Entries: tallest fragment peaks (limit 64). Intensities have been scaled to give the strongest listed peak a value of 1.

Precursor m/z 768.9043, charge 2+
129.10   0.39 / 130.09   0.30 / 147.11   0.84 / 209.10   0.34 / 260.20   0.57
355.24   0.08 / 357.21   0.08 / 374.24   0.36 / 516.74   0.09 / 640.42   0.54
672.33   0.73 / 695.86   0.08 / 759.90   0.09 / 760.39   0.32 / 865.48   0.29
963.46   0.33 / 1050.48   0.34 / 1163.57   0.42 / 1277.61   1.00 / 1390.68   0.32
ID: ITRGEDYQSLNIK
Probability correct: 50%
Other candidates: ITRGEDYQSLNLK 50%
The sequence fits with Ile and with Leu.
Explained peaks for the first candidate: b_11 (1277.61), y_1 (147.11), b_6 (672.33), y_2 (260.20), b_10 (1163.57), y_1-H2O (129.10), y_3 (374.24), b_9 (1050.48), b_8 (963.46), prec-NH3++ (760.39), b_12 (1390.68), y_1-NH3 (130.09), y_7 (865.48), prec-H2O++ (759.90), b_9-H2O++ (516.74), y_3-NH3 (357.21), b_12++ (695.86)

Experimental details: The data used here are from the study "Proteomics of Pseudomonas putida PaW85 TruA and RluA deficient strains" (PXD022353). The sample was prepared from Pseudomonas putida KT2440. Conditions of this sample: strain: PaW85 (KT2440 isogenic); material: whole cells; genotype: wild type; medium: M9 glucose + casamino acids; time: mid-log phase. The proteins had been digested by trypsin. The spectra were recorded on LTQ Orbitrap XL.